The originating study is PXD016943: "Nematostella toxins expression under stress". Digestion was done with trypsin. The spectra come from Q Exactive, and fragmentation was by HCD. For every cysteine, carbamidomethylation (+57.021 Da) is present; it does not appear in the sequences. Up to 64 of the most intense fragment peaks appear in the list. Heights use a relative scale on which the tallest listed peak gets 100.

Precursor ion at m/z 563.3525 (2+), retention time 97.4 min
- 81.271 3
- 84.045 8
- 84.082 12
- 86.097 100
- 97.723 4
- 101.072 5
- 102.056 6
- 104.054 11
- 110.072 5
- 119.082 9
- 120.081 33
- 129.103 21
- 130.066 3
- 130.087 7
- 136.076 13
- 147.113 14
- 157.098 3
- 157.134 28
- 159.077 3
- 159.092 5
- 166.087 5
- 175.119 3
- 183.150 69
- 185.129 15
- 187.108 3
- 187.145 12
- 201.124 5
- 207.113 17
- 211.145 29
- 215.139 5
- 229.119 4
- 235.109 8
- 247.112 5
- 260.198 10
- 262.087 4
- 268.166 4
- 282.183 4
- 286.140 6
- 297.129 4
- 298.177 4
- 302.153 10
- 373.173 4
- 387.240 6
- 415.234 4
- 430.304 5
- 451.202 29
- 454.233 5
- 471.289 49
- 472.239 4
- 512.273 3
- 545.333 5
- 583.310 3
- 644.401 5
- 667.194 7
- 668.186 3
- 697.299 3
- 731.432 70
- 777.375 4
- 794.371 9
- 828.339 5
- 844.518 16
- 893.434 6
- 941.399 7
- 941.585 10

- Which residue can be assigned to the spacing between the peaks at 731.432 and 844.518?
  The residue matching the gap of 113.086 is leucine or isoleucine (L/I), residue mass 113.084.

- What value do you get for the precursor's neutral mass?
  1124.690 Da, which is the difference m/z − 1.00728 multiplied by 2.

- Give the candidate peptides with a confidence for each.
  LAPISVDAVLK
Posterior probability: 99%

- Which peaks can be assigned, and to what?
  86.10 imm(L/I) | 731.43 y7 | 183.15 PI-CO internal | 471.29 y9²⁺ | 211.15 PI internal | 157.13 a2 | 129.10 y1-H2O | 844.52 y8 | 185.13 b2 | 147.11 y1 | 84.08 imm(K-NH3) | 260.20 y2 | 130.09 y1-NH3 | 286.14 VDA internal | 201.12 IS internal | 430.30 y4 | 545.33 y5 | 644.40 y6 | 298.18 PIS internal | 282.18 b3 | 373.17 SVDA internal | 583.31 PISVDA internal | 187.11 SV internal | 512.27 PISVD internal